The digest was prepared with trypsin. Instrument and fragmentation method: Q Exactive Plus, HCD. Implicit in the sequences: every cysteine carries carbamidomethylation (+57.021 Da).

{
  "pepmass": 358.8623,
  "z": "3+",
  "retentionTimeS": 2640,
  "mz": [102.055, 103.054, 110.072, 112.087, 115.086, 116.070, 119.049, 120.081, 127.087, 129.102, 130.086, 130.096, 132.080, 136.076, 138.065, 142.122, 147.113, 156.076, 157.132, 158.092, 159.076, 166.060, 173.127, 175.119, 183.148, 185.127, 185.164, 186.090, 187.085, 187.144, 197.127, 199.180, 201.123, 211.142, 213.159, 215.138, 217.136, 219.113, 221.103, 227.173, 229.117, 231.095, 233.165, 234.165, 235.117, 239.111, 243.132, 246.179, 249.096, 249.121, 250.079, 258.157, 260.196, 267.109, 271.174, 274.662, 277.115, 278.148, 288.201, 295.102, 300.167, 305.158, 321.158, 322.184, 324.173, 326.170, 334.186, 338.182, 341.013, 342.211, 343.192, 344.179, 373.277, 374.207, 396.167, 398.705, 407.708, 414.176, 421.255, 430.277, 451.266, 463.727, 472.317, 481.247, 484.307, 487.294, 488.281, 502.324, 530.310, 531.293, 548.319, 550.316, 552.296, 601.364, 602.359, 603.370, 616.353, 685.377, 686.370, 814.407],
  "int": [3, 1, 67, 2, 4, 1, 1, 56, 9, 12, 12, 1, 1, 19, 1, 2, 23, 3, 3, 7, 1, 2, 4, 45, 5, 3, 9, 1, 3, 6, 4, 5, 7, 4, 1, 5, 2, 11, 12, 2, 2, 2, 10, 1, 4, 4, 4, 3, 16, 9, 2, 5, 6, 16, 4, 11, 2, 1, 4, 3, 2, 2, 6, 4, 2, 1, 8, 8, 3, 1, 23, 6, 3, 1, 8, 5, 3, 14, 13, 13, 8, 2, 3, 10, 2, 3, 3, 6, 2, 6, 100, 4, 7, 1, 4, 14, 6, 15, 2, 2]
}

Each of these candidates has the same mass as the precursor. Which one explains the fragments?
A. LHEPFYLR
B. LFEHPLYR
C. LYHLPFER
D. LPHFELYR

Candidate B.

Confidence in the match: 99%
Assigned peaks: 175.119 (y1), 338.182 (y2), 451.266 (y3), 548.319 (y4), 274.662 (y4++), 685.377 (y5), 343.192 (y5++), 481.247 (y7++), 158.092 (y1-NH3), 321.158 (y2-NH3), 530.310 (y4-H2O), 531.293 (y4-NH3), 398.705 (y6-H2O++), 233.165 (a2), 183.148 (internal-PL-CO), 211.142 (internal-PL), 235.117 (internal-HP), 239.111 (internal-EH-CO), 249.096 (internal-EH-H2O), 249.121 (internal-FE-CO), 267.109 (internal-EH), 277.115 (internal-FE), 374.207 (internal-PLY), 396.167 (internal-FEH-H2O), 414.176 (internal-FEH), 102.055 (immonium E), 110.072 (immonium H), 112.087 (immonium R-NH3), 120.081 (immonium F), 136.076 (immonium Y)